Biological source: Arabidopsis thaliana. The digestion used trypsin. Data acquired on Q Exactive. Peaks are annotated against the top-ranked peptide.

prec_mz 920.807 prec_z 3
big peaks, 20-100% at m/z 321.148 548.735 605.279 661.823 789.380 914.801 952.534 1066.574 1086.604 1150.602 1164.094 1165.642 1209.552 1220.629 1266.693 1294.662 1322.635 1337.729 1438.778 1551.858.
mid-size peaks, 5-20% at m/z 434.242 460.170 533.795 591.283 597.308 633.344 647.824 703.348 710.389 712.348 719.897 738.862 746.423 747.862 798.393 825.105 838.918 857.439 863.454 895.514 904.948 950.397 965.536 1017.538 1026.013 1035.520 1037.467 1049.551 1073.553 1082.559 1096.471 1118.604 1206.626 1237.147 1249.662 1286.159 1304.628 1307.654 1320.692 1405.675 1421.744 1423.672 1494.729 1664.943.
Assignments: 434.24: y3 | 597.31: y4 | 710.39: y5 | 895.51: y7 | 952.53: y8 | 1066.57: y9 | 533.80: y9++ | 1165.64: y10 | 1266.69: y11 | 1337.73: y12 | 1438.78: y13 | 719.90: y13++ | 1551.86: y14 | 1664.94: y15 | 965.54: y17++ | 1086.60: y20++ | 1237.15: y23++ | 825.11: y23+++ | 1294.66: y24++ | 460.17: b5 | 1096.47: b11 | 548.74: b11++ | 1209.55: b12 | 605.28: b12++ | 1322.64: b13 | 661.82: b13++ | 1423.67: b14 | 712.35: b14++ | 1494.73: b15 | 747.86: b15++ | 798.39: b16++ | 904.95: b18++ | 1026.01: b21++ | 1082.56: b22++ | 1164.09: b23++ | 1220.63: b24++ | 1307.65: b25++ | 1049.55: y9-NH3 | 1249.66: y11-NH3 | 1320.69: y12-NH3 | 1421.74: y13-NH3 | 1286.16: y24-NH3++ | 950.40: b10-H2O | 1304.63: b13-H2O | 1405.68: b14-H2O | 703.35: b14-H2O++ | 738.86: b15-H2O++ | 789.38: b16-H2O++ | 838.92: b17-H2O++ | 1073.55: b22-H2O++ | 914.80: precursor-H2O+++
Peptide call: TADGDEGGKHQLITATVNGGKLYIC(+71.04)K
Est. probability: 90%
Mods: propionamide on C25 | Chemical formula: C118H194N34O40S | Intensity explained: 88% | Bond coverage: 19 of 25 | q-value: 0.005 | Neutral mass: 2759.399 Da